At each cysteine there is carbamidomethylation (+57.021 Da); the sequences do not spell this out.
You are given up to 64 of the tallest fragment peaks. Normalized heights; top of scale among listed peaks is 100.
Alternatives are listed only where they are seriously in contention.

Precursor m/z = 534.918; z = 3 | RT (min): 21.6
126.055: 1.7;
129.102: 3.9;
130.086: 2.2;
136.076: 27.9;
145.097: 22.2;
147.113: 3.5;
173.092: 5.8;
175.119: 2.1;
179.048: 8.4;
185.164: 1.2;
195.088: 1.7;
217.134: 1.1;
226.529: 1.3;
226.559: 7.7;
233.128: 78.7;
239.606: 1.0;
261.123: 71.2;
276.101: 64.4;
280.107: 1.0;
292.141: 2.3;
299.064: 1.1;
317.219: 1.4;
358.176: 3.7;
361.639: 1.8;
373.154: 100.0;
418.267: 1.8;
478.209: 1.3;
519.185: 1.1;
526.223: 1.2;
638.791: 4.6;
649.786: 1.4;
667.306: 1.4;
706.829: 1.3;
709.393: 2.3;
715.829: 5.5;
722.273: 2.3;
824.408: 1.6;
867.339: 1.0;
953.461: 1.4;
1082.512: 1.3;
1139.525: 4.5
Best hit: TAPGHGEEDYQTGLK
How sure: almost certain, 99%
Mods: none
Molecular formula: C68H103N19O26
Theoretical neutral mass: 1601.7322 Da
Matched intensity: 37%
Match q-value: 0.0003
Protein match: Isoleucine--tRNA ligase (ileS, A0ABX5QSI5)
Organism: Fervidobacterium changbaicum
Observed mass: 1601.732 Da
Specificity: one end was not made by the enzyme
Peak labels: 129.102 (y1-H2O); 130.086 (y1-NH3); 136.076 (imm Y); 145.097 (a2); 147.113 (y1); 173.092 (b2); 261.123 (b6(2+)); 292.141 (internal PGH); 317.219 (y3); 418.267 (y4); 478.209 (internal PGHGE); 638.791 (y11(2+)); 667.306 (y12(2+)); 706.829 (y13-H2O(2+)); 709.393 (y6); 715.829 (y13(2+)); 824.408 (y7); 953.461 (y8); 1082.512 (y9); 1139.525 (y10)

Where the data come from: This one is from Fervidobacterium changbaicum. Bead-beating protein extraction, short SDS-PAGE migration, single band excision, cysteine alkylation, trypsin digestion; Exploris 480 data-dependent acquisition, label-free spectral counting. Proteins were subjected to digestion with trypsin. Run on Orbitrap Exploris 480.